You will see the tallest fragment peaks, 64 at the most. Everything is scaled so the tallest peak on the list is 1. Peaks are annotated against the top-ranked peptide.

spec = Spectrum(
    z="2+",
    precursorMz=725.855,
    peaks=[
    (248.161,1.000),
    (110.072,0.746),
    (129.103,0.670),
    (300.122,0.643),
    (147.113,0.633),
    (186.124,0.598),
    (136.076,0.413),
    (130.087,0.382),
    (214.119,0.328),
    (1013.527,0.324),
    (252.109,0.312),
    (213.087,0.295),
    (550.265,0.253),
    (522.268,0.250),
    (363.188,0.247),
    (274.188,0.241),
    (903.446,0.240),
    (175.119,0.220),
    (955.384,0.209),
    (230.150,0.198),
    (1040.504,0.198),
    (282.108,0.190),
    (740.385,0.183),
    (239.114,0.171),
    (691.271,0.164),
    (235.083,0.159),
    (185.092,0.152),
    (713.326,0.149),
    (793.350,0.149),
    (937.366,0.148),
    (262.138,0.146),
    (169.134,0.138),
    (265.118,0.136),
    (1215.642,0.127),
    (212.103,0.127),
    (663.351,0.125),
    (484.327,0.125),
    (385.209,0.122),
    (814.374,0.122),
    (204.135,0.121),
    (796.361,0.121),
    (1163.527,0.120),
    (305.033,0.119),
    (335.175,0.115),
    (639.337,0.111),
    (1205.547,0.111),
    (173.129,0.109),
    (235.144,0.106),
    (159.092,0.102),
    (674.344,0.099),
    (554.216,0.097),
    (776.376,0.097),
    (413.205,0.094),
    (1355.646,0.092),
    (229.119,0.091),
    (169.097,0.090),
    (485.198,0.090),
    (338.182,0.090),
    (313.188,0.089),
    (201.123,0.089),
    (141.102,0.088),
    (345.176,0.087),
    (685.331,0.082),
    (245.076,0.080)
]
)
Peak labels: 147.11 = y1 | 204.14 = y2 | 335.18 = y3 | 663.35 = y7 | 214.12 = b2 | 313.19 = b3 | 129.10 = y1-H2O | 130.09 = y1-NH3 | 186.12 = a2
Peptide candidates: {"NVVC(cam)DTVGTGIMGK": "fairly high, 90%"}
Modified residues: carbamidomethylation on C4 | Share of listed intensity explained: 23% | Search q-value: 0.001 | Precursor neutral mass: 1449.695 Da | Stretches of unproven order: N1-V2, C4-V7, G8-I11

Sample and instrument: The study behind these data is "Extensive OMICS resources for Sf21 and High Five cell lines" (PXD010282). Organisms in this study: Spodoptera frugiperda and Trichoplusia ni. Recorded for this sample: strain: Sf21; material: cells; extract: tryptic peptides, high pH reversed-phase prefractionated; method: MaxQuant Andromeda peak list, HCD FTMS. Peptides were generated by digestion with trypsin. The peak lists were processed by MaxQuant, which moves fragments of known charge to their 1+ m/z.